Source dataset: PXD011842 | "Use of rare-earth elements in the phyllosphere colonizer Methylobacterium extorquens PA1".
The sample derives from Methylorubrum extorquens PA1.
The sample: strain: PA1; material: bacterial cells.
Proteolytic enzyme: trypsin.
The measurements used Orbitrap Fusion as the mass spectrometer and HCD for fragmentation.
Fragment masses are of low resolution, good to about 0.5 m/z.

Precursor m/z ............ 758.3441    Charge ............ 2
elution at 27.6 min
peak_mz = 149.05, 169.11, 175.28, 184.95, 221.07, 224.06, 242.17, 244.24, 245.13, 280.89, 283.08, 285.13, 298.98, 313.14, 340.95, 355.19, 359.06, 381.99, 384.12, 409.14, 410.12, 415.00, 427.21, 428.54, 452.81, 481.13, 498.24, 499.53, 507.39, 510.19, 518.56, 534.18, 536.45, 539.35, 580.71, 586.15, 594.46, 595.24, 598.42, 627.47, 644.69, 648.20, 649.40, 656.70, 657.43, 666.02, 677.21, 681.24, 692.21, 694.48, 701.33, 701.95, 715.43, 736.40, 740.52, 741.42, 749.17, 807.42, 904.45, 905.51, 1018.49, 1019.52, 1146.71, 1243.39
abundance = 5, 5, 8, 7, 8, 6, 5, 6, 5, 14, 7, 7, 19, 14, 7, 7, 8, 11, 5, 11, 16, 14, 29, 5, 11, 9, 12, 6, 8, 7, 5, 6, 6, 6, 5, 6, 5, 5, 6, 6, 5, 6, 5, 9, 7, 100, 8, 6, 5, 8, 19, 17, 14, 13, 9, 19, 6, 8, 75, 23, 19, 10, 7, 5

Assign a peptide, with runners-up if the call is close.
- (carb)-AAPSGANPASDNSGTR, highly likely, 85%

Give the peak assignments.
169.11 -> b2-NH3; 175.28 -> y1; 283.08 -> b3; 409.14 -> b5-H2O; 427.21 -> b5; 452.81 -> y9^2; 498.24 -> b6; 534.18 -> y5; 666.02 -> y14^2; 701.33 -> y15^2; 736.40 -> y7; 807.42 -> y8; 904.45 -> y9; 905.51 -> y9 isotope; 1018.49 -> y10; 1019.52 -> y10 isotope